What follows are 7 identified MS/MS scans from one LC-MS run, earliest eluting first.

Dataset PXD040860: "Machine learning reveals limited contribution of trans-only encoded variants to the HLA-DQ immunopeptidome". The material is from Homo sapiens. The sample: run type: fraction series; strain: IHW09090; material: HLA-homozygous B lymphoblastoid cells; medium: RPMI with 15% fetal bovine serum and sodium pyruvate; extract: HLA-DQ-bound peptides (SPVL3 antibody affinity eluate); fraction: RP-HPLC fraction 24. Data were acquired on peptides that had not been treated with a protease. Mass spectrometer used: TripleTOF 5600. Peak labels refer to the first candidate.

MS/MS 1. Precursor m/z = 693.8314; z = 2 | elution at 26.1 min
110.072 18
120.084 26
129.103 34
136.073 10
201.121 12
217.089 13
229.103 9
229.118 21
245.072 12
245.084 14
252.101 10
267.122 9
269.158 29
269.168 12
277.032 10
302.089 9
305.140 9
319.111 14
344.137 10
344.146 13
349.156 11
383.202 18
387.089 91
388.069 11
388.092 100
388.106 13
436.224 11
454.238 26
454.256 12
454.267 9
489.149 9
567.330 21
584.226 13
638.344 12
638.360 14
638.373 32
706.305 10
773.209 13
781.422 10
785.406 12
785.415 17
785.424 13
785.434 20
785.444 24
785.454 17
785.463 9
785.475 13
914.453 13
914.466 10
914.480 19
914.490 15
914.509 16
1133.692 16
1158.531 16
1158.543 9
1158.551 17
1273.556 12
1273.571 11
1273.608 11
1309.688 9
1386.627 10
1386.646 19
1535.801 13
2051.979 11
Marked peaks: 269.16 -> y2 +HL; 383.20 -> y3 +N; 454.24 -> y4 +A; 567.33 -> y5 +L; 638.36 -> y6 +A; 785.43 -> y7 +F; 914.48 -> y8 +E; 1158.54 -> y10 +DE; 1273.57 -> y11 +D; 229.12 -> b2 +LD; 344.15 -> b3 +D; 584.23 -> b5-H2O; 201.12 -> a2; 1386.65 -> precursor; 489.15 -> int(DDEE); 110.07 -> Imm-H
Top candidate: LDDEEFALANHL (prob. 99%)
Mods: none
Intensity explained: 25%
Bond coverage: 10 of 11
From protein: EH domain-containing protein 1 (EHD1, Q9H4M9)
Species: Homo sapiens
Residues whose order the peaks leave open: H11-L12

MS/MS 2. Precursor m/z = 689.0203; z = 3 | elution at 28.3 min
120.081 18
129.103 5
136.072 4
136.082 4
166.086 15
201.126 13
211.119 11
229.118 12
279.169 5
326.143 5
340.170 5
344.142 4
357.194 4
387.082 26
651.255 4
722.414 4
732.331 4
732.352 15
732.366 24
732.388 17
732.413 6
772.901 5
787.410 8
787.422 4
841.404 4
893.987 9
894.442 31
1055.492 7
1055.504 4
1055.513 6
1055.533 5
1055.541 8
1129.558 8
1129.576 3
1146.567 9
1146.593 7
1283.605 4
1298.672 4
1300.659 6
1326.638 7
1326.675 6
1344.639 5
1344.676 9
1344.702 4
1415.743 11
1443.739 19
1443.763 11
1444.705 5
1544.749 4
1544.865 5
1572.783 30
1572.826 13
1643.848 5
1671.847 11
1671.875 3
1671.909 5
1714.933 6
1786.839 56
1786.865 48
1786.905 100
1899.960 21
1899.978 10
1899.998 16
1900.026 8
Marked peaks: 166.09 -> y1 +F; 279.17 -> y2 +L; 357.19 -> b3 +ARE; 732.37 -> b6 +IFD; 1146.57 -> b10; 1344.68 -> b12 +PT; 1443.74 -> b13 +V; 1572.78 -> b14 +E; 1671.85 -> b15 +V; 1786.87 -> b16 +D; 1899.96 -> b17 +L; 211.12 -> b2-NH3; 1129.56 -> b10-NH3; 1326.64 -> b12-H2O; 1415.74 -> a13; 1643.85 -> a15; 120.08 -> Imm-F
Top candidate: AREIFDSRGNPTVEVDLF (prob. 99%)
Mods: none
Intensity explained: 34%
Bond coverage: 9 of 17
From protein: Alpha-enolase (ENO1, P06733)
Species: Homo sapiens
Residues whose order the peaks leave open: A1-E3, I4-D6, S7-N10, P11-T12

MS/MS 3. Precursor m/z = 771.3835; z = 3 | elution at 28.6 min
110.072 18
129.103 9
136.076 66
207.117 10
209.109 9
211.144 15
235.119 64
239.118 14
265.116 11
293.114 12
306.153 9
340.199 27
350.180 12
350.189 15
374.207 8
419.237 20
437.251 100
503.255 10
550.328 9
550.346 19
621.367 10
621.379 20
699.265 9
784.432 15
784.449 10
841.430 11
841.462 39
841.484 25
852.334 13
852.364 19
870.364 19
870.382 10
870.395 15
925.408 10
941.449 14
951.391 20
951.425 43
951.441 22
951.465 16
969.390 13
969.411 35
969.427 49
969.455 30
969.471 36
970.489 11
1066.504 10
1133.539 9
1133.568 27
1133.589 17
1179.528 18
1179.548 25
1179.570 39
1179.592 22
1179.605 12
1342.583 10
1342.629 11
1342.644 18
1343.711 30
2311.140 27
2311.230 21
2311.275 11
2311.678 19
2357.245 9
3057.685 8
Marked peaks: 340.20 -> y3 +HAI; 437.25 -> y4 +P; 550.33 -> y5 +L; 621.37 -> y6 +A; 784.43 -> y7 +Y; 841.46 -> y8 +G; 970.49 -> y9 +E; 1133.57 -> y10 +Y; 1343.71 -> y12 +PI; 870.36 -> b9; 969.43 -> b10 +V; 1179.57 -> b12 +PI; 1342.63 -> b13 +Y; 852.33 -> b9-H2O; 951.43 -> b10-H2O; 211.14 -> int(PI); 235.12 -> int(PH); 293.11 -> int(YE); 374.21 -> int(PIY); 110.07 -> Imm-H; 136.08 -> Imm-Y
Top candidate: DSGDGVTHTVPIYEGYALPHAI (prob. 90%)
Mods: none
Intensity explained: 48%
Bond coverage: 10 of 21
Residues whose order the peaks leave open: D1-T9, P11-I12, H20-I22

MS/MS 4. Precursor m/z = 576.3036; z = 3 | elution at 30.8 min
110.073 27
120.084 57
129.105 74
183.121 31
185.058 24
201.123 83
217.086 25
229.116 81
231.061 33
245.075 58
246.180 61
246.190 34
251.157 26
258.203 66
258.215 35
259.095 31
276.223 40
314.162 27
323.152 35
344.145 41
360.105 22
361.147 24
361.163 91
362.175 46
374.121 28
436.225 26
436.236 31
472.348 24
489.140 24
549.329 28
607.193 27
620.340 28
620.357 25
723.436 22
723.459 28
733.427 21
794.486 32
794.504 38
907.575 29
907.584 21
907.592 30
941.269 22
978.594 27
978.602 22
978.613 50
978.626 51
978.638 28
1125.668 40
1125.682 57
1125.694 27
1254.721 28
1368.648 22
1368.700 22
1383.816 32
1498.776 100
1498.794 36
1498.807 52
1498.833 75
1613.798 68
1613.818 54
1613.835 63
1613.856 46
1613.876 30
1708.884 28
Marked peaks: 246.18 -> y2 +KV; 472.35 -> y4 +LI; 723.46 -> y6 +NH; 794.49 -> y7 +A; 907.58 -> y8 +L; 978.61 -> y9 +A; 1125.68 -> y10 +F; 1254.72 -> y11 +E; 1498.79 -> y13 +DE; 1613.82 -> y14 +D; 229.12 -> b2 +LD; 344.15 -> b3 +D; 1368.65 -> b12; 201.12 -> a2; 360.11 -> int(DDE); 374.12 -> int(DEE); 110.07 -> Imm-H
Top candidate: LDDEEFALANHLIKV (prob. 99%)
Mods: none
Intensity explained: 28%
Bond coverage: 12 of 14
From protein: EH domain-containing protein 1 (EHD1, Q9H4M9)
Species: Homo sapiens
Residues whose order the peaks leave open: N10-H11, K14-V15

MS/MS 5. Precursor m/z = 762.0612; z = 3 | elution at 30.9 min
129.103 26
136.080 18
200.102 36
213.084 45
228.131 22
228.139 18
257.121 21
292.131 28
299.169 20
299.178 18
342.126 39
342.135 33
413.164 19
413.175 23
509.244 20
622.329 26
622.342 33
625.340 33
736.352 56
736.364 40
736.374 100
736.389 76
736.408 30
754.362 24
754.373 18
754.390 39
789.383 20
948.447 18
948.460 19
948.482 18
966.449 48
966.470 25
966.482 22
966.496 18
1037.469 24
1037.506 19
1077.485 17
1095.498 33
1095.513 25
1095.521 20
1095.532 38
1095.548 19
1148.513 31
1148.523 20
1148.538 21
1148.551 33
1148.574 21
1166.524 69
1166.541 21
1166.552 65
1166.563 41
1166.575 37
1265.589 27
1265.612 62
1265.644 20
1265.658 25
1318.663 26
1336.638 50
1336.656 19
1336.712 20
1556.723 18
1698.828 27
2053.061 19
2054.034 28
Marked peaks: 754.39 -> b7; 966.47 -> b9 +PD; 1095.51 -> b10 +E; 1166.54 -> b11 +A; 1265.61 -> b12 +V; 1336.66 -> b13 +A; 1556.72 -> b15 +YG; 1698.83 -> b17 +AA; 2054.03 -> b21; 509.24 -> b5-H2O; 622.33 -> b6-H2O; 736.37 -> b7-H2O; 948.45 -> b9-H2O; 1077.49 -> b10-H2O; 1148.54 -> b11-H2O; 1318.66 -> b13-H2O; 200.10 -> int(GAA); 292.13 -> int(AYG)
Top candidate: EPSRGINPDEAVAYGAAVQAGVL (prob. 90%)
Mods: none
Intensity explained: 29%
Bond coverage: 9 of 22
From protein: Endoplasmic reticulum chaperone BiP (HSPA5, P11021)
Species: Homo sapiens
Residues whose order the peaks leave open: E1-N7, P8-D9, Y14-G15, V18-G21, V22-L23

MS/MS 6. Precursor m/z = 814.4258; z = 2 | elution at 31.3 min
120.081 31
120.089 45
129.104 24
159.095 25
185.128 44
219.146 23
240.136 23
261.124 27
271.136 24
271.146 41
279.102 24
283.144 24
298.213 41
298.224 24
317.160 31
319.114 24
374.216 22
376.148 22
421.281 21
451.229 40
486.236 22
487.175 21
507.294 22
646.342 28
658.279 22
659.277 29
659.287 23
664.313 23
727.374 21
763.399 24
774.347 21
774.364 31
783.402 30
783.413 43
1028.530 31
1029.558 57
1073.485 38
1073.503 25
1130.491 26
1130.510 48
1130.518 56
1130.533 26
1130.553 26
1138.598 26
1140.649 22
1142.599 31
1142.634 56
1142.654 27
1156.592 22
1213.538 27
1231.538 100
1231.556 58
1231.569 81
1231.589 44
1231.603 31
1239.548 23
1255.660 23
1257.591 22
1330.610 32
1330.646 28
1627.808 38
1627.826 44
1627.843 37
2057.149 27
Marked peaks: 774.35 -> y7; 1073.49 -> y10 +GEI; 1130.51 -> y11 +G; 1231.56 -> y12 +T; 1330.61 -> y13 +V; 185.13 -> b2 +LA; 298.21 -> b3 +L; 1213.54 -> y12-H2O; 1627.83 -> precursor; 120.08 -> Imm-F
Top candidate: LALVTGGEIASTFDHP (prob. 90%)
Mods: none
Intensity explained: 19%
Bond coverage: 6 of 15
From protein: T-complex protein 1 subunit beta (CCT2, P78371)
Species: Homo sapiens
Residues whose order the peaks leave open: L1-A2, G7-I9, A10-P16

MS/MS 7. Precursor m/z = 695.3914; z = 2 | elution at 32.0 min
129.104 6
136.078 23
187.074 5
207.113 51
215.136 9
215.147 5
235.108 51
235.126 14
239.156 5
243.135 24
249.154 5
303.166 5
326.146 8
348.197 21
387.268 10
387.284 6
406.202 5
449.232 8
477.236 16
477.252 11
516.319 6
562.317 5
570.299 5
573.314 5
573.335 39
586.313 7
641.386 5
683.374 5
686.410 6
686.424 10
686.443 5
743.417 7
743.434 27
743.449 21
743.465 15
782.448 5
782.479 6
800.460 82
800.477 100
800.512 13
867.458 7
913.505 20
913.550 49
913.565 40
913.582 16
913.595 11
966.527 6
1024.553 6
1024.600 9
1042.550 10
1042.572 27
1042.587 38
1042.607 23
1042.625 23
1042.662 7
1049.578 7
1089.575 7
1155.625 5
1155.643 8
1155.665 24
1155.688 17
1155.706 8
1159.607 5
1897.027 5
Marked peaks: 387.27 -> y3 +RVL; 516.32 -> y4 +E; 573.34 -> y5 +G; 686.42 -> y6 +L; 743.43 -> y7 +G; 800.46 -> y8 +G; 913.55 -> y9 +L; 1042.59 -> y10 +E; 1155.67 -> y11 +L; 235.11 -> b2 +AY; 348.20 -> b3 +L; 477.24 -> b4 +E; 1159.61 -> b11; 782.45 -> y8-H2O; 207.11 -> a2; 243.14 -> int(LE); 136.08 -> Imm-Y
Top candidate: AYLELGGLGERVL (prob. 99%)
Mods: none
Intensity explained: 46%
Bond coverage: 10 of 12
Residues whose order the peaks leave open: A1-Y2, V12-L13